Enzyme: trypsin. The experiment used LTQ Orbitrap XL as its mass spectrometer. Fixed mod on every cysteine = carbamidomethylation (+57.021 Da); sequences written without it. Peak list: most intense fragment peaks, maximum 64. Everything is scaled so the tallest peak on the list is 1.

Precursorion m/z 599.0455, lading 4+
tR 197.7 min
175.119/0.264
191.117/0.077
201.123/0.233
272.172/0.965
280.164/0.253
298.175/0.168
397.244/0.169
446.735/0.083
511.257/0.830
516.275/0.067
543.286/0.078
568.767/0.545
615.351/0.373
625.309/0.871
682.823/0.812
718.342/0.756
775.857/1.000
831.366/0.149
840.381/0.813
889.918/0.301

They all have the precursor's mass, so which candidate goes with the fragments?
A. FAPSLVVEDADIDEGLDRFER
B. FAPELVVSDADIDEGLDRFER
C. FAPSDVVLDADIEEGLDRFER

A. b and y ion matches: 12 for A, 8 for B and 3 for C.

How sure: confident
Explained peaks: y_13^2 (775.857), y_10^2 (625.309), y_8^2 (511.257), y_14^2 (840.381), y_11^2 (682.823), y_12^2 (718.342), y_9^2 (568.767), b_6 (615.351), y_15^2 (889.918), y_1 (175.119), internal PSL-H2O (280.164), internal SL (201.123), internal PSLV (397.244), internal PSL (298.175), y_14-H2O^2 (831.366), y_7^2 (446.735), a_2 (191.117), b_5 (516.275)